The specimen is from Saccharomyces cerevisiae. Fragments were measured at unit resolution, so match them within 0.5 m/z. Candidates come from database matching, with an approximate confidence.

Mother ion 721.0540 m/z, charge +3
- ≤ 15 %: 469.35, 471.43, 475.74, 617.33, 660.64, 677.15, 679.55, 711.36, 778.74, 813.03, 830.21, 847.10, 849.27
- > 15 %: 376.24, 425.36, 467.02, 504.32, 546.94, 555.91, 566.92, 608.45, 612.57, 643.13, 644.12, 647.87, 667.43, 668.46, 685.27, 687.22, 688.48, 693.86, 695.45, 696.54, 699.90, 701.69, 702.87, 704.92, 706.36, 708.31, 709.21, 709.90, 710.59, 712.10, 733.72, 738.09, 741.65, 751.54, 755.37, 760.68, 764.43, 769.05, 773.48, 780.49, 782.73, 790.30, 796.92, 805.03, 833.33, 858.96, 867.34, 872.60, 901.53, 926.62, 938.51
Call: (+229.16)-LQHIQTC(+57.02)LAGDLLFM(+15.99)R [firm]
Formula: C92[13C]4H158N25[15N]O26S2
Precursor error: +0.7 ppm
Bond coverage: 8 of 15
Peaks accounted for: 469.35: y3; 471.43: b2; 555.91: b7++; 608.45: b3; 612.57: b8++; 647.87: b9++; 695.45: y5; 790.30: b12++; 847.10: b13++; 867.34: y7; 938.51: y8